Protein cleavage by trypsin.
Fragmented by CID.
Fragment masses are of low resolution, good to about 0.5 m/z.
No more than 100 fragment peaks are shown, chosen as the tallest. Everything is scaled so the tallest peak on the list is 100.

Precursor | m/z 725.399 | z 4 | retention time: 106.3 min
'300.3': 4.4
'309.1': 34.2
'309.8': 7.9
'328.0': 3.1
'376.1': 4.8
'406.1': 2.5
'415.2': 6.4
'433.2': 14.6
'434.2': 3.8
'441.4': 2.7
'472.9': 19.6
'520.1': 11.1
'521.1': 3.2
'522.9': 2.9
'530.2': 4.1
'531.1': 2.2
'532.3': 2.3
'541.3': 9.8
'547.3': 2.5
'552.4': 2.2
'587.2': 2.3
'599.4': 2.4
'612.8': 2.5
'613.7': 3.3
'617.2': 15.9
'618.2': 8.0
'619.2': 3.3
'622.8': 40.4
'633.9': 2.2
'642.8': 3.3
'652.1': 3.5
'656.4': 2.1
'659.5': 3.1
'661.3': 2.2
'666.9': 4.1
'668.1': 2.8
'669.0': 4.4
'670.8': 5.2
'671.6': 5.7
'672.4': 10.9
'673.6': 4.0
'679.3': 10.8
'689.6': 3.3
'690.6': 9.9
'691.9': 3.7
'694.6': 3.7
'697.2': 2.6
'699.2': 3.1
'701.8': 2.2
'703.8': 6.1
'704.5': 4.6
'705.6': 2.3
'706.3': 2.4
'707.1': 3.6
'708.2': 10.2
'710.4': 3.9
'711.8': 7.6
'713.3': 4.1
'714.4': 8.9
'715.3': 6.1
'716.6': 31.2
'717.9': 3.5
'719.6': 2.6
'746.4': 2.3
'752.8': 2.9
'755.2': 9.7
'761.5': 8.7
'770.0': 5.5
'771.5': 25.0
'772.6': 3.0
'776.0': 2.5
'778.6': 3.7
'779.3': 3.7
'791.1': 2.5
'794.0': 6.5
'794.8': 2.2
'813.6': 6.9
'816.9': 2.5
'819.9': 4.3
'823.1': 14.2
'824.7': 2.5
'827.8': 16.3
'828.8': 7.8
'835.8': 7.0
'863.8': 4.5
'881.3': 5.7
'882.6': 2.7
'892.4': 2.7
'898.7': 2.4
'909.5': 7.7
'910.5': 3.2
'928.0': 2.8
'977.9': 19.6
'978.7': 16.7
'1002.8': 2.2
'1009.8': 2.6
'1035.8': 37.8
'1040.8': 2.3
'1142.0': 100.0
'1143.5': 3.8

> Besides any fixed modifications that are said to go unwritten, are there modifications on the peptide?
Yes, namely a TMT 6/10/11-plex tag on the N-terminus and a TMT 6/10/11-plex tag on K22.

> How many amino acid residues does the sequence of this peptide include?
It has 22 residues.

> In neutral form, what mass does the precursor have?
First m/z − 1.00728, then × 4: 2897.567 Da.

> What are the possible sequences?
(tmt)-PTLQLVYQAVQALYHDPDPSGK(tmt)
Confidence: 99%

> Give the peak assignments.
309.1: y4^2, 376.1: y1, 433.2: y2, 434.2: y2 iso1, 472.9: y7^2, 520.1: y3, 521.1: y3 iso1, 541.3: b3, 617.2: y4, 618.2: y4 iso1, 622.8: y9^2, 679.3: y10^2, 714.4: y5-18 or y11^2, 771.5: b12^2, 827.8: b13^2, 977.9: b15^2, 1035.8: b16^2, 1142.0: b18^2

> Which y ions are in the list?
y1, y2, y3, y4, y7, y9 and y10.

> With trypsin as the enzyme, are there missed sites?
None.

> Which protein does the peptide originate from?
Transportin-3 (Tnpo3, Q6P2B1), residues 6 to 27.

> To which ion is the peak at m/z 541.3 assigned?
The identity of the m/z 541.3 peak is b3: the first 3 residues (PTL), charge 1+.